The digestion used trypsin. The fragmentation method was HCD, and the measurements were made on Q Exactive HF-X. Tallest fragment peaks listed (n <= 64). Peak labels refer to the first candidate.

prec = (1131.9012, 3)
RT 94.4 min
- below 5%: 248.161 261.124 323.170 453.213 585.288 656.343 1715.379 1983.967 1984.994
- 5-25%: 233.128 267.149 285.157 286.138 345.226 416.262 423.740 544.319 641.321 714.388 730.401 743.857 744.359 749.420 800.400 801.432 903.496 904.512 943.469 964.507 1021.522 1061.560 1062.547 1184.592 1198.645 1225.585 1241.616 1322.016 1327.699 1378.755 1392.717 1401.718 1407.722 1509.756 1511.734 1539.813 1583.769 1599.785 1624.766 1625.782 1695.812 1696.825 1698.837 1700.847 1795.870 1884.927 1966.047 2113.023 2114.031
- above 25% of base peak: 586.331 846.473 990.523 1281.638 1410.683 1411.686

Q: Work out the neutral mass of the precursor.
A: Neutral mass: 3392.682 Da; formula: (m/z − 1.00728) × 3.

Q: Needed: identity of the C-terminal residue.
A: The residue is arginine (R).

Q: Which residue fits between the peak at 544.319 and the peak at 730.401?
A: The observed gap, 186.082, agrees with the residue mass of tryptophan (W), 186.079.

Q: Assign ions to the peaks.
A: y3 +GLR = 345.226, y4 +A = 416.262, y5 +Q = 544.319, y6 +W = 730.401, y7 +A = 801.432, y8 +Y = 964.507, y9 +G = 1021.522, y10 +Y = 1184.592, y11 +P = 1281.638, y11^2+ = 641.321, y12 +E = 1410.683, y13 +V = 1509.756, y14 +D = 1624.766, y15 +A = 1695.812, b3 +NGL = 285.157, b14^2+ = 743.857, b15 +I = 1599.785, b15^2+ = 800.400, b16 +V = 1698.837, b18 +AD = 1884.927, b19 +V = 1983.967, b20 +E = 2113.023, b3-18 = 267.149, b5-17 = 453.213, b13-18 = 1411.686, int. PY-28 = 233.128, int. PY = 261.124, int. VAD = 286.138, b14^2+ isotope = 744.359, y14 isotope = 1625.782, y15 isotope = 1696.825, b20 isotope = 2114.031

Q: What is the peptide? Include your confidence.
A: NGLGQLGFHVNYEGIVADVEPYGYAWQAGLR (confidence 90%)

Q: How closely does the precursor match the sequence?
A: theoretical_mz=1131.8932; error=+7.1 ppm.

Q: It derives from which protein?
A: Signal-induced proliferation-associated 1-like protein 1 (Sipa1l1, Q8C0T5), residues 959 to 989.

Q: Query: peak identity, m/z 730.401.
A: What appears at m/z 730.401 is y6, namely the last 6 residues (WQAGLR), charge 1+.